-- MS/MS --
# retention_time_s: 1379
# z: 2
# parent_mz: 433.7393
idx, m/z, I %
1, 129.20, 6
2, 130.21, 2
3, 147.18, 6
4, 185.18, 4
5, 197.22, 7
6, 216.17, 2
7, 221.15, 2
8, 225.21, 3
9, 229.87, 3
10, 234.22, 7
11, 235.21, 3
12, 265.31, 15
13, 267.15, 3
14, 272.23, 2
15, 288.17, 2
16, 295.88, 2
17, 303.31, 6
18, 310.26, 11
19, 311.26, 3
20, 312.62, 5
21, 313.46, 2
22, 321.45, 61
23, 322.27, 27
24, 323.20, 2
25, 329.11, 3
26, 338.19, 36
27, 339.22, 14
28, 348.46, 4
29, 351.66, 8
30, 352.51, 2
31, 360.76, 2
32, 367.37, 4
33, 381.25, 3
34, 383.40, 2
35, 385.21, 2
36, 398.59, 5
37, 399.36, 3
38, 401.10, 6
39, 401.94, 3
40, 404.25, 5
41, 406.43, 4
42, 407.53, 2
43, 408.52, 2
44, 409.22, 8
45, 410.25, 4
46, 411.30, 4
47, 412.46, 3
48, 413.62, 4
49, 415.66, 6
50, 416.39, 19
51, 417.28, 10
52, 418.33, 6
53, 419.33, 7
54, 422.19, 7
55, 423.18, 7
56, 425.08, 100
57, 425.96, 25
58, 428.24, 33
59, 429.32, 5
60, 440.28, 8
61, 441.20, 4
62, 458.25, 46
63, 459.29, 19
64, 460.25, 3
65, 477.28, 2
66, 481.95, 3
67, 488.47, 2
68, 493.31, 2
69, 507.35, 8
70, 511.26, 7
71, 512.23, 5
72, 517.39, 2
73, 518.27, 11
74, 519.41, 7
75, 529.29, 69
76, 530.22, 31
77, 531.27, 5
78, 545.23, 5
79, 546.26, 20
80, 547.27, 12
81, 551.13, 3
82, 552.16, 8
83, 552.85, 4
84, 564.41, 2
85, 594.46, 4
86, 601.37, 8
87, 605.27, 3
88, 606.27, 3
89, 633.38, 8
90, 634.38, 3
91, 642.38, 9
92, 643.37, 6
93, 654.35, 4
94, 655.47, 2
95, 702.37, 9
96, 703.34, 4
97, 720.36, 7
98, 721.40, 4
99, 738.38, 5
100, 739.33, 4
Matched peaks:
y1	147.18
y2	234.22
y4	458.25
y5	529.29
y5++	265.31
y6	642.38
b2	225.21
b3	338.19
b4	409.22
b5	546.26
b6	633.38
b7	720.36
y2-H2O	216.17
y4-H2O	440.28
y5-H2O	511.26
b7-H2O	702.37
a2	197.22
a3	310.26
a5	518.27
parent-H2O++	425.08
y4 isotope	459.29
y5 isotope	530.22
b6 isotope	634.38
b7 isotope	721.40
Proposed peptide: [Gln->pyro-Glu]-QIIAHSSK
Assignment confidence: 99%
Modifications: cyclisation to pyroglutamate on the N-terminus
Chemical formula: C38H63N11O12
Calculated mass: 865.4658 Da
Precursor mass error: -2.0 ppm
Backbone bonds with an ion: 6 of 7
From protein: Rab3 GTPase-activating protein catalytic subunit (Rab3gap1, Q80UJ7)
Position in protein: 810-817
Order taken from the database: Q1-I2

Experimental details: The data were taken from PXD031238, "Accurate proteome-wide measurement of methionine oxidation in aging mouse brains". Origin (species): Mus musculus. The study presents a stable-isotope (16O/18O hydrogen peroxide) blocking method, MobB, to quantify low in vivo methionine oxidation proteome-wide. It was applied to brain cortices of young (6 months) and old (20 months) male mice, three animals per age, with isotope titration points and technical replicates. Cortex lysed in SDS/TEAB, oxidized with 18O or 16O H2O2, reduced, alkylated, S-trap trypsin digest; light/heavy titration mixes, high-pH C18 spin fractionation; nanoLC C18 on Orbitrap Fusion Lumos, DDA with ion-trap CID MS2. Recorded for this sample: strain: C57BL/6; material: brain cortex. Proteins were proteolysed with trypsin. Instrument and fragmentation method: Orbitrap Fusion Lumos, CID. Fragment m/z values are accurate only to about 0.5.